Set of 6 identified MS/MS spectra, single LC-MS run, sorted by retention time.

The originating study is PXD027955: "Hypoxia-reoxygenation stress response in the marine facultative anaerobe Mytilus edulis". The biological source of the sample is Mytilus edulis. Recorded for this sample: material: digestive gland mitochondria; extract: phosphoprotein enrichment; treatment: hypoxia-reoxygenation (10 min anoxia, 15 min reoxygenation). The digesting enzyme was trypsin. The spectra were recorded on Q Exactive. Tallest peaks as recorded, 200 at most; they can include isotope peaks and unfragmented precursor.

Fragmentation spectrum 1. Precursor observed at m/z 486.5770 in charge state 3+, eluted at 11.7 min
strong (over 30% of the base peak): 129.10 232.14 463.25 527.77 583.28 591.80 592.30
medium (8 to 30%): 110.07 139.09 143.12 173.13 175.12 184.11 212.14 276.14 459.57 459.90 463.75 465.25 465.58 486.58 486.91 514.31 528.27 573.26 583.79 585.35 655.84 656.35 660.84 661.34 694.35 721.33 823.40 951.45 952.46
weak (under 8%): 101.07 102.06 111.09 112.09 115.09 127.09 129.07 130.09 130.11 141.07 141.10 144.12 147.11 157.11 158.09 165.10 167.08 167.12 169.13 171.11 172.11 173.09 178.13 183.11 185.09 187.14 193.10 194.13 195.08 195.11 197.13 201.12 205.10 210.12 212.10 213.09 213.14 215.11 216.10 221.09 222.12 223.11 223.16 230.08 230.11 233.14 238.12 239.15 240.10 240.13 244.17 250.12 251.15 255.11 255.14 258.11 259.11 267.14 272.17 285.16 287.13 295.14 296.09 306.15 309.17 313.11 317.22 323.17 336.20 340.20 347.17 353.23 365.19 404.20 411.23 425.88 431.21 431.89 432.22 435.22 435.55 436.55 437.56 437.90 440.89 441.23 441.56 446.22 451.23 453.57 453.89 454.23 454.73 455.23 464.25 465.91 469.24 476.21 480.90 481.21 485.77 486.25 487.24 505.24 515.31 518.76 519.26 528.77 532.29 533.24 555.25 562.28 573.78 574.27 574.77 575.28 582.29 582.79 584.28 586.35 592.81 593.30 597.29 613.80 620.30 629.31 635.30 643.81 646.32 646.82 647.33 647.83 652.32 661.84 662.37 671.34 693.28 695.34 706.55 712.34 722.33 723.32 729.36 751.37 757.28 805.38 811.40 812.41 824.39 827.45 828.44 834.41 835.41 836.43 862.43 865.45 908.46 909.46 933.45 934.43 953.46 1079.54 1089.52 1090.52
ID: M(+15.99)KQEPVRPEDGR
Certainty: 99%
Could also be: -
Calculated monoisotopic mass: 1456.7093 Da; Share of listed intensity explained: 55%; Measured neutral mass: 1456.709 Da; Order taken from the database: P5-V6
Peak labels: Imm-Q = 101.07, Imm-E = 102.06, Imm-R-NH3 = 112.09, y1-H2O = 157.11, y1-NH3 = 158.09, int PV-CO = 169.13, y1 = 175.12, int PV = 197.13, b2-CH4SO = 212.14, b2-CH4SO isotope = 213.14, y2-NH3 = 215.11, int QE-CO = 230.11, y2 = 232.14, y2 isotope = 233.14, int QE-H2O = 240.10, int QE = 258.11, b2 = 276.14, y5++ = 287.13, b3-CH4SO = 340.20, y3 = 347.17, int PVR = 353.23, b6++ = 365.19, b3 = 404.20, y11+++ = 437.56, y11+++ isotope = 437.90, int QEPV = 454.23, y8-NH3++ = 454.73, y8-NH3++ isotope = 455.23, y8++ = 463.25, y8++ isotope = 463.75, y8++ 2nd isotope = 464.25, precursor-CH4SO+++ = 465.25, b4-CH4SO = 469.24, y4 = 476.21, precursor-NH3+++ = 480.90, precursor+++ = 486.58, precursor+++ isotope = 486.91, precursor+++ 2nd isotope = 487.24, a4 = 505.24, y9-H2O++ = 518.76, y9-H2O++ isotope = 519.26, y9++ = 527.77, y9++ isotope = 528.27, y9++ 2nd isotope = 528.77, b4 = 533.24, y5-H2O = 555.25, y5 = 573.26, y10-H2O++ = 582.79, y10-NH3++ = 583.28, y10-NH3++ isotope = 583.79, y10++ = 591.80, y10++ isotope = 592.30, b10++ = 613.80, y11++ = 655.84, y11++ isotope = 656.35, int PVRPED = 694.35, b6-NH3 = 712.34, b6 = 729.36, y7-NH3 = 811.40, y7-NH3 isotope = 812.41, y8-NH3 = 908.46, y8-NH3 isotope = 909.46

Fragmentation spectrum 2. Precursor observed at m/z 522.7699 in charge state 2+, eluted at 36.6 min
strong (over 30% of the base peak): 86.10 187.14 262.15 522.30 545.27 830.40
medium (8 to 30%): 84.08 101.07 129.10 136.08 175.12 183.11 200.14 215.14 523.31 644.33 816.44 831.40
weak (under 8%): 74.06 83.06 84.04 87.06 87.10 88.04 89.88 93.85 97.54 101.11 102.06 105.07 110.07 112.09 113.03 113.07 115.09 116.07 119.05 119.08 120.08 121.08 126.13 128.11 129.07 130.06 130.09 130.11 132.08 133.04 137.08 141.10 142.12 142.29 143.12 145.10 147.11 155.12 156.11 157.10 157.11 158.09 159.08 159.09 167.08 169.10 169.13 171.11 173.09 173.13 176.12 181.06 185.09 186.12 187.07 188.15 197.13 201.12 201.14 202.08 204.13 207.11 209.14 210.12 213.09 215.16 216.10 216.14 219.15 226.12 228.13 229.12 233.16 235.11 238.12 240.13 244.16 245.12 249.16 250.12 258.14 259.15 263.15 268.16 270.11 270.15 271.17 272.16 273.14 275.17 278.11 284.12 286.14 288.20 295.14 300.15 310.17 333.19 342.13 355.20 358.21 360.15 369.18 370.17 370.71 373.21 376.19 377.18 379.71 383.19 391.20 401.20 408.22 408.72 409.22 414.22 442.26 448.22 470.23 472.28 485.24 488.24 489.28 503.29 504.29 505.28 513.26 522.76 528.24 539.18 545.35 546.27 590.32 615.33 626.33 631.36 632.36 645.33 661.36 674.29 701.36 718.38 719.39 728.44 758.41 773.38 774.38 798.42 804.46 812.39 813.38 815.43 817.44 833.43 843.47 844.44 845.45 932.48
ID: TIGEVPADSR
Certainty: 99%
Could also be: -
Calculated monoisotopic mass: 1043.5247 Da; Share of listed intensity explained: 54%; Measured neutral mass: 1043.525 Da; Order taken from the database: T1-I2
Peak labels: a1 = 74.06, Imm-E-H2O = 84.04, Imm-L/I = 86.10, Imm-L/I isotope = 87.10, Imm-D = 88.04, Imm-E = 102.06, Imm-R-NH3 = 112.09, int PA-CO = 141.10, int IG-CO = 143.12, y1-H2O = 157.11, y1-NH3 = 158.09, int GE-CO = 159.08, int PA = 169.10, int IG = 171.11, y1 = 175.12, y1 isotope = 176.12, int GE = 187.07, a2 = 187.14, a2 isotope = 188.15, b2-H2O = 197.13, b2 = 215.14, b2 isotope = 216.14, int EV = 229.12, a3 = 244.16, y2-NH3 = 245.12, y2 = 262.15, y2 isotope = 263.15, int VPA = 268.16, b3 = 272.16, y5++ = 273.14, int PAD = 284.12, int GEV = 286.14, int IGE = 300.15, y3-NH3 = 360.15, a4 = 373.21, y3 = 377.18, b4-H2O = 383.19, b4 = 401.20, y4 = 448.22, y5-NH3 = 528.24, y5 = 545.27, y5 isotope = 546.27, y6-H2O = 626.33, y6 = 644.33, y7 = 773.38, y7 isotope = 774.38, y8-H2O = 812.39, y8 = 830.40, y8 isotope = 831.40
Looks chimeric with: LSSPATLNSR, charge 2, m/z 523.29; its peaks: b2 = 201.12, y3 = 376.19, y4 = 489.28, y5 = 590.32, y6 = 661.36, y7 = 758.41, y8 = 845.45, y9 = 932.48

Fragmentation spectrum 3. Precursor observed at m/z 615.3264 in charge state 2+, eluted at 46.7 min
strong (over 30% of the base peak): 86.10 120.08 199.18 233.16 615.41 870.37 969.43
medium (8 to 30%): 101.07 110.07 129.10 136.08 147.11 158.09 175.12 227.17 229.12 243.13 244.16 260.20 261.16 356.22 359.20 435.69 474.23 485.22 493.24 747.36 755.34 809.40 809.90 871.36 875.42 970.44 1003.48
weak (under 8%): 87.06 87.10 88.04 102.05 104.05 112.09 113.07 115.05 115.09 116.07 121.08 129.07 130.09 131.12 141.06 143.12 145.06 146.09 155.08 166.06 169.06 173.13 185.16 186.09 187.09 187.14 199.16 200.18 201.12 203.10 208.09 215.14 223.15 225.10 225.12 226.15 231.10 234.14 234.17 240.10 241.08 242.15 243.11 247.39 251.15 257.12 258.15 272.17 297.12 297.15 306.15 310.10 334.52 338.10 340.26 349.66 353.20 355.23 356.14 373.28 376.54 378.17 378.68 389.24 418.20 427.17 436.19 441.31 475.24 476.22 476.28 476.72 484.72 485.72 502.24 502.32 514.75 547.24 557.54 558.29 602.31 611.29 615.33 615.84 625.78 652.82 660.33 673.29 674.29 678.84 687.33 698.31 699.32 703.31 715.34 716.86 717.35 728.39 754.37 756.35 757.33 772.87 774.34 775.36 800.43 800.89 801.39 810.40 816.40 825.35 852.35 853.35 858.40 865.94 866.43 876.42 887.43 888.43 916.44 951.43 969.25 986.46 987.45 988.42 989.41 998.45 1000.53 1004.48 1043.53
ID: LIQQSLEQDR
Certainty: 99%
Could also be: -
Calculated monoisotopic mass: 1228.6412 Da; Share of listed intensity explained: 25%; Measured neutral mass: 1228.638 Da; Order taken from the database: Q8-D9
Peak labels: Imm-L/I = 86.10, Imm-L/I isotope = 87.10, Imm-D = 88.04, Imm-Q = 101.07, Imm-E = 102.05, Imm-R-NH3 = 112.09, y1-NH3 = 158.09, y1 = 175.12, a2 = 199.18, a2 isotope = 200.18, b2 = 227.17, b3 = 355.23, y3 = 418.20, y8-H2O++ = 493.24, y8++ = 502.24, y4 = 547.24, precursor++ = 615.33, y5 = 660.33, y6 = 747.36, y7 = 875.42, y7 isotope = 876.42, y8-NH3 = 986.46, y8 = 1003.48, y8 isotope = 1004.48

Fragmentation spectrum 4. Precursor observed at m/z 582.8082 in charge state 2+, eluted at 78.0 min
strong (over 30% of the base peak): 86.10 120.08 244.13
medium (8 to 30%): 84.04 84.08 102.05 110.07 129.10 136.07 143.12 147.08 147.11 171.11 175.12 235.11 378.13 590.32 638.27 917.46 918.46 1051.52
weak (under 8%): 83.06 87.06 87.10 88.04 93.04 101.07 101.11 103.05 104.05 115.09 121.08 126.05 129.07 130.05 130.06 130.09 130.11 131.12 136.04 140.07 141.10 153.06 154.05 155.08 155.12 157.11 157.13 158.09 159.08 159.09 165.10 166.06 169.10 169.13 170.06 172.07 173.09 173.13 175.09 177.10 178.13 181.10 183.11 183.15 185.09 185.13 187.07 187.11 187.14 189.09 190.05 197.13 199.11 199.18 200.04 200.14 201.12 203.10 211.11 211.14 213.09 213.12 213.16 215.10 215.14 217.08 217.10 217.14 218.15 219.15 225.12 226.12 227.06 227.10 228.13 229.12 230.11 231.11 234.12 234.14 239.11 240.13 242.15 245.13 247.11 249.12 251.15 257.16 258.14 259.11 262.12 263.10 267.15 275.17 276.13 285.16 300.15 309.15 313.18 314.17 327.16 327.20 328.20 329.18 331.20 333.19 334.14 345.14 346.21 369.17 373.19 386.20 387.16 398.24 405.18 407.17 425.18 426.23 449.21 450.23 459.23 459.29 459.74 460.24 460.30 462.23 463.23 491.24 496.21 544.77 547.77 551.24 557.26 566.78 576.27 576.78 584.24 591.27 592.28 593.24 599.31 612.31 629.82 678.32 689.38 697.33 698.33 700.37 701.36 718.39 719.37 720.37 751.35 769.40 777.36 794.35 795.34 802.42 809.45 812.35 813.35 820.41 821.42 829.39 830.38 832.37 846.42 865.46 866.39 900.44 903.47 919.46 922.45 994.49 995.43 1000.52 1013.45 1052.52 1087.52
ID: IGEFQMIQAK
Certainty: 99%
Could also be: -
Calculated monoisotopic mass: 1163.6009 Da; Share of listed intensity explained: 41%; Measured neutral mass: 1163.602 Da; Order taken from the database: Q5-M6
Peak labels: Imm-E-H2O = 84.04, Imm-K-NH3 = 84.08, Imm-L/I = 86.10, Imm-L/I isotope = 87.10, Imm-Q = 101.07, Imm-K = 101.11, Imm-E = 102.05, Imm-M = 104.05, Imm-F = 120.08, Imm-F isotope = 121.08, y1-H2O = 129.10, y1-NH3 = 130.09, a2 = 143.12, y1 = 147.11, b2 = 171.11, y2-H2O = 200.14, y2-NH3 = 201.12, y2 = 218.15, b3 = 300.15, int IQA = 313.18, y3-H2O = 328.20, y3-NH3 = 329.18, int GEF = 334.14, y3 = 346.21, int QMI = 373.19, int EFQ-H2O = 387.16, int EFQ = 405.18, y4 = 459.29, y6-NH3 = 701.36, y6 = 718.39, y7 = 865.46, y9 = 1051.52, y9 isotope = 1052.52

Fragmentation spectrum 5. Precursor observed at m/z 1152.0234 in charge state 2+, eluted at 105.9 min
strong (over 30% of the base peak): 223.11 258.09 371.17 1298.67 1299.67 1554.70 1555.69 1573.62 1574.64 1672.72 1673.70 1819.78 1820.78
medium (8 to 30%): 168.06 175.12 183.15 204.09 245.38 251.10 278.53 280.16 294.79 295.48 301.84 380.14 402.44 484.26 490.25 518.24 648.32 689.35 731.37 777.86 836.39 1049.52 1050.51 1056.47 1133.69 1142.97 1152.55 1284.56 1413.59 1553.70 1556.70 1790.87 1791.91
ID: LPC(+57.02)IFVC(+57.02)ENNGYGMGTSVER
Certainty: 90%
Could also be: -
Calculated monoisotopic mass: 2302.0181 Da; Share of listed intensity explained: 45%; Measured neutral mass: 2302.032 Da; Order taken from the database: L1-C3, G11-Y12, G13-M14, G15-T16, S17-E19
Peak labels: y1 = 175.12, a2 = 183.15, int PC(+57.02) = 258.09, b3 = 371.17, b4 = 484.26, y4 = 490.25, int PC(+57.02)IF = 518.24, y6 = 648.32, y8 = 836.39, y10 = 1056.47, y12 = 1284.56, y13 = 1413.59, y14 = 1573.62, y15 = 1672.72, y16 = 1819.78, y16 isotope = 1820.78

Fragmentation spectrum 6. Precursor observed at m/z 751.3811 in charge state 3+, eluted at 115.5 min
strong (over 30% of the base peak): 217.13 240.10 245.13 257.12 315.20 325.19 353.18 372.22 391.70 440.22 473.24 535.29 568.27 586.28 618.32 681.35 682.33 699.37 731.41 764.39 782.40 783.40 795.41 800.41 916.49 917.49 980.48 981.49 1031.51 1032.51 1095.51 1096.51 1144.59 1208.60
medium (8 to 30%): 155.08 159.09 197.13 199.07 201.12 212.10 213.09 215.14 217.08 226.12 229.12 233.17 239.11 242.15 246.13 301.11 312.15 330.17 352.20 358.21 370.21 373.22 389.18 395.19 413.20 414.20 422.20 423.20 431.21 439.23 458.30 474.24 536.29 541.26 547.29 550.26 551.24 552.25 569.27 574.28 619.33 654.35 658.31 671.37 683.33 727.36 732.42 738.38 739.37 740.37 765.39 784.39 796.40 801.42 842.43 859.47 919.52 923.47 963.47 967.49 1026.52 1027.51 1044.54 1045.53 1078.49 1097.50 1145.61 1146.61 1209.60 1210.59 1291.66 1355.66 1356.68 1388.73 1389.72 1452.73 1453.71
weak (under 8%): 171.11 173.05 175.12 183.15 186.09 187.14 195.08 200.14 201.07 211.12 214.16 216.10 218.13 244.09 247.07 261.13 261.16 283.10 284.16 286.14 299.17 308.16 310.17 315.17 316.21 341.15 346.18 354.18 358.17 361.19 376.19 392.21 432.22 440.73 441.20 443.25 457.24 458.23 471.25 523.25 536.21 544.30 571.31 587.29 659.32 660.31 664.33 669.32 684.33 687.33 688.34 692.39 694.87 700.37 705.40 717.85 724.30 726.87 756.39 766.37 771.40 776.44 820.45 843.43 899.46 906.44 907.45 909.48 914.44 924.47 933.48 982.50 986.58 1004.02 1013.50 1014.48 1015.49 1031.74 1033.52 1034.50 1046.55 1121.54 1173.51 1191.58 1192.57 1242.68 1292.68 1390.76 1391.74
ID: QQISEITPFIDGQLM(+15.99)YGPAK
Certainty: 99%
Could also be: -
Calculated monoisotopic mass: 2251.1195 Da; Share of listed intensity explained: 75%; Measured neutral mass: 2251.121 Da; Order taken from the database: P18-K20
Peak labels: int GP = 155.08, int DG = 173.05, int GQ = 186.09, int IT-CO = 187.14, int IT-H2O = 197.13, int SE-H2O = 199.07, y2-H2O = 200.14, y2-NH3 = 201.12, int QI-CO = 214.16, int IT = 215.14, int SE = 217.08, int PF-CO = 217.13, int PF-CO isotope = 218.13, int GPA = 226.12, int ID = 229.12, int FI-CO = 233.17, b2-H2O = 239.11, b2-NH3 = 240.10, int QI = 242.15, int PF = 245.13, int PF isotope = 246.13, b2 = 257.12, int LM(+15.99) = 261.13, int FI = 261.16, int IDG = 286.14, int GQL = 299.17, int DGQ = 301.11, int ISE-H2O = 312.15, y3 = 315.20, y3 isotope = 316.21, int ISE = 330.17, int TPF = 346.18, b3-H2O = 352.20, b3-NH3 = 353.18, int PFI = 358.21, b3 = 370.21, y4 = 372.22, y4 isotope = 373.22, int FID = 376.19, int YGPA = 389.18, int IDGQ = 414.20, int SEIT = 431.21, int SEIT isotope = 432.22, b4-H2O = 439.23, b4-NH3 = 440.22, int ISEI = 443.25, b4 = 457.24, int PFID = 473.24, int PFID isotope = 474.24, y5 = 535.29, y5 isotope = 536.29, int QLM(+15.99)Y = 552.25, b5-H2O = 568.27, b5 = 586.28, b5 isotope = 587.29, y6-CH4SO = 618.32, y6-CH4SO isotope = 619.33, int PFIDGQ = 658.31, int PFIDGQ isotope = 659.32, a6 = 671.37, b6-H2O = 681.35, y6 = 682.33, y6 isotope = 683.33, y6 2nd isotope = 684.33, y13-CH4SO++ = 694.87, b6 = 699.37, b6 isotope = 700.37, y13-H2O++ = 717.85, y13++ = 726.87, y7-CH4SO = 731.41, y7-CH4SO isotope = 732.42, b7-H2O = 782.40, y7 = 795.41, y7 isotope = 796.40, b7 = 800.41, b7 isotope = 801.42, y8-CH4SO = 859.47, y8-NH3 = 906.44, y8-NH3 isotope = 907.45, y9-CH4SO = 916.49, y9-CH4SO isotope = 917.49, y8 = 923.47, y8 isotope = 924.47, y9-NH3 = 963.47, y9 = 980.48, y9 isotope = 981.49, b9-H2O = 1026.52, b9-NH3 = 1027.51, y10-CH4SO = 1031.51, y10-CH4SO isotope = 1032.51, y10-CH4SO 2nd isotope = 1033.52, b9 = 1044.54, y10-NH3 = 1078.49, y10 = 1095.51, y10 isotope = 1096.51, y11-CH4SO = 1144.59, y11-CH4SO isotope = 1145.61, y11-CH4SO 2nd isotope = 1146.61, y11 = 1208.60, y11 isotope = 1209.60, y11 2nd isotope = 1210.59, y12-CH4SO = 1291.66, y12 = 1355.66, y12 isotope = 1356.68, y13-CH4SO = 1388.73, y13-CH4SO isotope = 1389.72, y13 = 1452.73